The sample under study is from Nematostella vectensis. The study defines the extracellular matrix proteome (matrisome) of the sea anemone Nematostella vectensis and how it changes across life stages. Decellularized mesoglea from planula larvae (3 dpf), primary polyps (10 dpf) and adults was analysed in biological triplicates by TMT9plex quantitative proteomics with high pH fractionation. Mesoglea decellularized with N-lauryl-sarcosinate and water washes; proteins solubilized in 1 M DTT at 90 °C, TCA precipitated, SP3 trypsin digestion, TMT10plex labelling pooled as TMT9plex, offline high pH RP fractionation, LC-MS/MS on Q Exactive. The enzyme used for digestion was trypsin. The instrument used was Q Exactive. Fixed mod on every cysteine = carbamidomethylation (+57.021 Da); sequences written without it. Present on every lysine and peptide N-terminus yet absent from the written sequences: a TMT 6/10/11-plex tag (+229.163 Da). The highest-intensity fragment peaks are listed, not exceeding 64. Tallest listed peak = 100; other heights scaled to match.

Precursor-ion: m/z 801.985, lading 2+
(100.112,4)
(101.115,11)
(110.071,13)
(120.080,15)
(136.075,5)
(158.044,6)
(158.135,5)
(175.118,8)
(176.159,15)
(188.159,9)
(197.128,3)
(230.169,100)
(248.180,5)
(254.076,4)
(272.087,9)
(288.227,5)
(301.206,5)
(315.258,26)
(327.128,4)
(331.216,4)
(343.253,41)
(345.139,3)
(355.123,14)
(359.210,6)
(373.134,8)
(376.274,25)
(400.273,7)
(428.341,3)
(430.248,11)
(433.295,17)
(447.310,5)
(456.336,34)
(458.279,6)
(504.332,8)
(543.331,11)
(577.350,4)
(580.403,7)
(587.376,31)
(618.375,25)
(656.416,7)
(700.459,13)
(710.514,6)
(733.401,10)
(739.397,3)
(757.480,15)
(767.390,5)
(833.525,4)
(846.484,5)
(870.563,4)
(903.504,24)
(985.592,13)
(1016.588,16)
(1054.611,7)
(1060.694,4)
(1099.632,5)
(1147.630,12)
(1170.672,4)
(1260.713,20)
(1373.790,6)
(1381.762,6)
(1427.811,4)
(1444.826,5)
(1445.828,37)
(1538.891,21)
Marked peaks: y(1) +K 376.27, y(2) +G 433.30, y(3) +A 504.33, y(4) +N 618.38, y(5) +D 733.40, y(6) +L 846.48, y(7) +G 903.50, y(8) +L 1016.59, y(9) +M 1147.63, y(10) +L 1260.71, b(1) +I 343.25, b(2) +L 456.34, b(3) +M 587.38, b(4) +L 700.46, b(5) +G 757.48, b(6) +L 870.56, b(7) +D 985.59, b(8) +N 1099.63, b(9) +A 1170.67, a(1) 315.26, a(2) 428.34, whole tag 230.17
Proposed sequence: ILMLGLDNAGK
Confidence: 0.85
Other possibilities: ILMIGLDNAGK (0.15)
Mods: only the fixed ones | Elemental formula: C66[13C]8H129N15[15N]2O19S | Theoretical neutral mass: 1601.9580 Da | Bond coverage: 10 of 10 | Order taken from the database: none